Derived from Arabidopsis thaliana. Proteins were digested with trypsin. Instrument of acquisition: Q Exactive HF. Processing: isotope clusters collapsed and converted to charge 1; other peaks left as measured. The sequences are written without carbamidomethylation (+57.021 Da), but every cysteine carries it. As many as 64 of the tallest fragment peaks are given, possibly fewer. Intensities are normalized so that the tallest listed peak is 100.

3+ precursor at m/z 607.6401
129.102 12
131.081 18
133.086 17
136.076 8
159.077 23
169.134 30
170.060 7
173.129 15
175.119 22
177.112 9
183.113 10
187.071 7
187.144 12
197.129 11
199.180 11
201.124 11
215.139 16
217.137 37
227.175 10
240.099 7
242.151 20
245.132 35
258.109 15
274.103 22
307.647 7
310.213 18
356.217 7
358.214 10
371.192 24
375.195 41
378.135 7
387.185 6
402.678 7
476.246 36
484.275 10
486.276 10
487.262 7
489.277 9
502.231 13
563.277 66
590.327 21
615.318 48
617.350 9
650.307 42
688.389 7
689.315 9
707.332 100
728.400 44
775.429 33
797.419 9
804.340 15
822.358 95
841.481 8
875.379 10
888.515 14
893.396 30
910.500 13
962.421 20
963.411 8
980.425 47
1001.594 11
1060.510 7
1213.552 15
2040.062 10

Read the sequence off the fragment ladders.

The precursor sits at m/z 607.6401 with charge 3+, so the neutral mass is 1819.898 Da.

From the C-terminus, the y series, with water plus one proton (19.018) as its origin:
y1 175.119: +156.101 = R
y3 375.195: +200.076 = tentatively A + E, order unknown
y4 476.246: +101.051 = T
y5 563.277: +87.031 = S
y6 650.307: +87.030 = S
y7 707.332: +57.025 = G
y8 822.358: +115.026 = D
y9 893.396: +71.038 = A
y10 980.425: +87.029 = S
Gap from the last y ion to MH+: 840.48 = an unassigned stretch

From the N-terminus, the b series, with one proton (1.007) as its origin:
b2 245.132: +244.125 = tentatively F + P, or L/I + M, order unknown
b3 358.214: +113.082 = L/I
b4 486.276: +128.062 = Q
b5 615.318: +129.042 = E
b6 728.400: +113.082 = L/I
b7 841.481: +113.081 = L/I

Sequence with mass gaps: {244.125}LQELLSADGSST{200.076}R. Any L could be I.

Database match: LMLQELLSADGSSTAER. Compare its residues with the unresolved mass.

The gap of 244.125 is LM, calculated 244.125.
The gap of 200.076 is AE, calculated 200.080.
The peptide's calculated mass is 1819.899 Da.

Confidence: 99%
Annotation:
- internal SA-CO, 131.081
- internal SA, 159.077
- internal LS-CO, 173.129
- y1, 175.119
- internal LS-H2O, 183.113
- internal AD, 187.071
- internal LL-CO, 199.180
- internal LS, 201.124
- a2, 217.137
- internal LL, 227.175
- internal QE-H2O, 240.099
- internal LQ, 242.151
- b2, 245.132
- internal QE, 258.109
- internal SAD, 274.103
- internal ELL, 356.217
- b3, 358.214
- internal LQE, 371.192
- y3, 375.195
- internal LSAD, 387.185
- y8-H2O++, 402.678
- y4, 476.246
- internal LQEL, 484.275
- b4, 486.276
- internal MLQE, 502.231
- y5, 563.277
- b5, 615.318
- y6, 650.307
- y7-H2O, 689.315
- y7, 707.332
- b6, 728.400
- y8-H2O, 804.340
- y8, 822.358
- b7, 841.481
- y9-H2O, 875.379
- y9, 893.396
- b8-H2O, 910.500
- y10-H2O, 962.421
- y10-NH3, 963.411
- y10, 980.425